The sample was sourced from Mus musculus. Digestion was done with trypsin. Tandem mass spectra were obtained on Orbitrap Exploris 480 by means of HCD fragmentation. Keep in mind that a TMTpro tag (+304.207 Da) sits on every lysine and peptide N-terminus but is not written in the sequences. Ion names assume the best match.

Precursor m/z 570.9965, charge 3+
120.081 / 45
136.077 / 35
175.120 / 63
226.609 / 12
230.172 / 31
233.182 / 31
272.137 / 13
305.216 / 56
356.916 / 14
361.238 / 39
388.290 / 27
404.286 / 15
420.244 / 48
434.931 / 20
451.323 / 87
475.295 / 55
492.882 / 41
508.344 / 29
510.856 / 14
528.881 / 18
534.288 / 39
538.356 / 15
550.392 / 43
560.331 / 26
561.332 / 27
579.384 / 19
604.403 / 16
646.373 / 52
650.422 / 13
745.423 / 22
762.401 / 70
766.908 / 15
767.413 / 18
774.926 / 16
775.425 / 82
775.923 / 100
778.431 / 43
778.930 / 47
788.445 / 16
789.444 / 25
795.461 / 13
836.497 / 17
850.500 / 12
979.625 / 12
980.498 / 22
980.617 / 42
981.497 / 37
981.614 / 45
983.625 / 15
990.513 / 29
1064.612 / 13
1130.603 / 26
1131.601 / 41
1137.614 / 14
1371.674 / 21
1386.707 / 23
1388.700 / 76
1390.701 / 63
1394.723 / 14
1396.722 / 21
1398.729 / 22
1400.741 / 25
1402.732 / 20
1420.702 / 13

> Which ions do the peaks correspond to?
175.120 (y1); 361.238 (y3(2+)); 836.497 (y4); 475.295 (y5(2+)); 1064.612 (y6); 646.373 (y9(2+)); 420.244 (b1); 534.288 (b3); 762.401 (b5); 990.513 (b7); 272.137 (y2-17); 305.216 (intact tag)

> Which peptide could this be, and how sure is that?
DGGLDLDKNR
Confidence in the match: 0.99
Lower-ranked matches: none close